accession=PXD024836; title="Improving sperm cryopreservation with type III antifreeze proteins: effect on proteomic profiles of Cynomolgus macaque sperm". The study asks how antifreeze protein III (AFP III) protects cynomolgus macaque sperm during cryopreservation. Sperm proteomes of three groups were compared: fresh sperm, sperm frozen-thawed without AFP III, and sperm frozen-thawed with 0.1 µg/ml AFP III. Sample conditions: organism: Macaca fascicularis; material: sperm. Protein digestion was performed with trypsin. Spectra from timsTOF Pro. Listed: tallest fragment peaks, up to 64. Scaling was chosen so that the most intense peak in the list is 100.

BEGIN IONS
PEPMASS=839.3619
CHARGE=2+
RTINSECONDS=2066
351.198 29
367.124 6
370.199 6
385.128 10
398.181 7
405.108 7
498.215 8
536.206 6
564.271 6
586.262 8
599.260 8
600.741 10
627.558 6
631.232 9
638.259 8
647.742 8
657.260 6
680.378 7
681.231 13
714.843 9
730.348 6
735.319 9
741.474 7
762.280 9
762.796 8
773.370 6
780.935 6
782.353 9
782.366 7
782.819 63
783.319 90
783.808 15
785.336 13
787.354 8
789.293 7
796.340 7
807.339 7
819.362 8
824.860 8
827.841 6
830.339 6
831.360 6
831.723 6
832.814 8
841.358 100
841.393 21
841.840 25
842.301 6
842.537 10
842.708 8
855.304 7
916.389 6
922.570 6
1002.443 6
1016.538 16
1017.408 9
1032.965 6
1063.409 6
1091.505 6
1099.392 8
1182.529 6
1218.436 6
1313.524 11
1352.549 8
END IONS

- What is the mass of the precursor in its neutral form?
  The expression (m/z − 1.00728) × 2 evaluates to 1676.709 Da.

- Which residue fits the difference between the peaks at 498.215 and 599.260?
  Gap 101.045: threonine (T), residue mass 101.048.

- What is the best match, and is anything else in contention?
  LPN(deam)GDTYEGSYEFGK
Reliability: high

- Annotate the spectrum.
  783.319 = y14++ iso1; 782.819 = y14++; 351.198 = y3; 1017.408 = b10-H2O; 787.354 = y7; 599.260 = b6; 1352.549 = y12; 498.215 = b5; 916.389 = y8

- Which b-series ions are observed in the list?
  b5 and b6.

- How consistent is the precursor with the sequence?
  Taking 839.3676 as the calculated m/z, the error equals -6.8 ppm.

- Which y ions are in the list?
  y3, y7, y8, y12 and y14.